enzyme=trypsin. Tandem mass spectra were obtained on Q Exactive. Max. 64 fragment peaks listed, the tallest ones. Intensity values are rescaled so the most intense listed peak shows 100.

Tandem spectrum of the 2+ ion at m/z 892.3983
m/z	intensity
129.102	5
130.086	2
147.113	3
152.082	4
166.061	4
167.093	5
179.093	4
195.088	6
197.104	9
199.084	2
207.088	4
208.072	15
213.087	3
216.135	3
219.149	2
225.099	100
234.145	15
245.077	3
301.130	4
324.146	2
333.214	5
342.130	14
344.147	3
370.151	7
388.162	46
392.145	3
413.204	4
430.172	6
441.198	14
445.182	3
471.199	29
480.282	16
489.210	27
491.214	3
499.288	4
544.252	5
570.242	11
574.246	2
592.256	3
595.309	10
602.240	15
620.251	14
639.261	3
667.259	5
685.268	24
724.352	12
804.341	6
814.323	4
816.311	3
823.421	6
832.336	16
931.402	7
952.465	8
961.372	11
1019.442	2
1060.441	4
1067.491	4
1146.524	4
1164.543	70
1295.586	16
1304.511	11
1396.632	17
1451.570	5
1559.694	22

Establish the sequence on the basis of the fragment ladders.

Given a precursor m/z of 892.3983 and a charge of 2+, the neutral mass equals 1782.782 Da.

For the y series, read from the C-terminus and start from water plus a proton (19.018):
y1 147.113: +128.095 = K
y2 234.145: +87.032 = S
y3 333.214: +99.069 = V
y4 480.282: +147.068 = F
y5 595.309: +115.027 = D
y6 724.352: +129.043 = E
y7 823.421: +99.069 = V
y8 952.465: +129.044 = E
y9 1067.491: +115.026 = D
y10 1164.543: +97.052 = P
y11 1295.586: +131.043 = M
y12 1396.632: +101.046 = T
y13 1559.694: +163.062 = Y
Delta (MH+ - last y): 224.10 = a gap, perhaps H + S

b ions, from the N-terminus, starting at a proton (1.007):
b2 225.099: +224.092 = a gap, perhaps H + S
b3 388.162: +163.063 = Y
b4 489.210: +101.048 = T
b5 620.251: +131.041 = M
b7 832.336: +212.085 = a gap, perhaps D + P
b8 961.372: +129.036 = E
b9 1060.441: +99.069 = V
b11 1304.511: +244.070 = a gap, perhaps D + E, or M(+15.99) + P
b12 1451.570: +147.059 = F
Beyond the last b ion, up to the whole peptide (MH+, less water): 314.21 = an unassigned stretch

That gives [gap 224.092]YTMPDEVEDFVSK; these steps do not settle the rest.

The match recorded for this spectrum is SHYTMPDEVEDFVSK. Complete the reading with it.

- SH: calculated 224.091, observed 224.092
Peptide mass: 1782.777 Da (calculated).

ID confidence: high, 99%
Peaks accounted for: 225.099 [b2] | 1164.543 [y10] | 388.162 [b3] | 471.199 [b4-18] | 489.210 [b4] | 685.268 [int. PDEVED] | 1559.694 [y13] | 1396.632 [y12] | 832.336 [b7] | 1295.586 [y11] | 480.282 [y4] | 602.240 [b5-18] | 234.145 [y2] | 441.198 [int. PDEV] | 342.130 [int. PDE] | 620.251 [b5] | 724.352 [y6] | 1304.511 [b11] | 570.242 [int. PDEVE] | 961.372 [b8] | 595.309 [y5] | 197.104 [a2] | 952.465 [y8] | 370.151 [b3-18] | 804.341 [a7] | 823.421 [y7] | 333.214 [y3] | 1451.570 [b12] | 129.102 [y1-18] | 1146.524 [y10-18] | 207.088 [b2-18] | 301.130 [int. HY] | 814.323 [b7-18] | 1060.441 [b9] | 1067.491 [y9] | 216.135 [y2-18] | 344.147 [int. DEV] | 213.087 [int. PD] | 592.256 [a5] | 147.113 [y1] | 245.077 [int. DE] | 392.145 [int. EDF] | 491.214 [int. VEDF] | 130.086 [y1-17]